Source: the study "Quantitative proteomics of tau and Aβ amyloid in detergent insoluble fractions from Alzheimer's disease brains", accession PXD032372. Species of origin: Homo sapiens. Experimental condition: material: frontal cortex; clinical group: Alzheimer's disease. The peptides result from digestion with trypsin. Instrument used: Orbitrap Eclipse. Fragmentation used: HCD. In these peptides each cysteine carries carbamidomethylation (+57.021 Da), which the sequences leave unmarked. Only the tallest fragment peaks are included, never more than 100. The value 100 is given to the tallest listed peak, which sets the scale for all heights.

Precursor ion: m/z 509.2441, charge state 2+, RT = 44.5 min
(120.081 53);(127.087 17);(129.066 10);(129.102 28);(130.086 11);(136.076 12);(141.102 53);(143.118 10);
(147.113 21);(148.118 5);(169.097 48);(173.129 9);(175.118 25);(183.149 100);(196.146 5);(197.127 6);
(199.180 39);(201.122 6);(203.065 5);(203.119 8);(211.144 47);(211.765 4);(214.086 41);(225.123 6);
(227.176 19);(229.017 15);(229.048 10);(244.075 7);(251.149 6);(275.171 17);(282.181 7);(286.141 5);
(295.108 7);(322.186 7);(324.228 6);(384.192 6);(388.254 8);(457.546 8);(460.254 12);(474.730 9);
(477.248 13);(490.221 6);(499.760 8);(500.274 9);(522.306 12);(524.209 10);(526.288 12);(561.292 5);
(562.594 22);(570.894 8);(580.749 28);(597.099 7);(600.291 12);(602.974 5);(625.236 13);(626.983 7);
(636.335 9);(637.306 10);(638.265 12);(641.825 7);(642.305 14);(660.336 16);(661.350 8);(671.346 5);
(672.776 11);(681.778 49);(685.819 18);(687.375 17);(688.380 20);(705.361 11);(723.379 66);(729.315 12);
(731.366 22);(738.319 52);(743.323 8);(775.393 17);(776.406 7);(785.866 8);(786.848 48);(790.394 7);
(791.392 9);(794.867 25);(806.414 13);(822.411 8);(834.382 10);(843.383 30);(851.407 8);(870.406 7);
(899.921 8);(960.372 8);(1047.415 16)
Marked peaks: 175.118 -> y1 +R, 322.186 -> y2 +F, 522.306 -> y4 +TV, 636.335 -> y5 +N, 723.379 -> y6 +S, 870.406 -> y7 +M(+15.99), 295.108 -> b2 +FM(+15.99), 843.383 -> b7, 705.361 -> y6-18, 806.414 -> y7-64, 120.081 -> F immonium
Sequence: FM(+15.99)SNTVFR
Match probability: 99%
Modifications: oxidation on M2 | Molecular formula: C45H68N12O13S | Calculated mass: 1016.4750 Da | Explained intensity: 16% | Backbone bonds with an ion: 6 of 7 | Source protein: Phosphatidylinositol 4-phosphate 5-kinase type-1 gamma (PIP5K1C, O60331) | Taxon: Homo sapiens | Neutral mass: 1016.474 Da | Residues the ladder does not order: T5-V6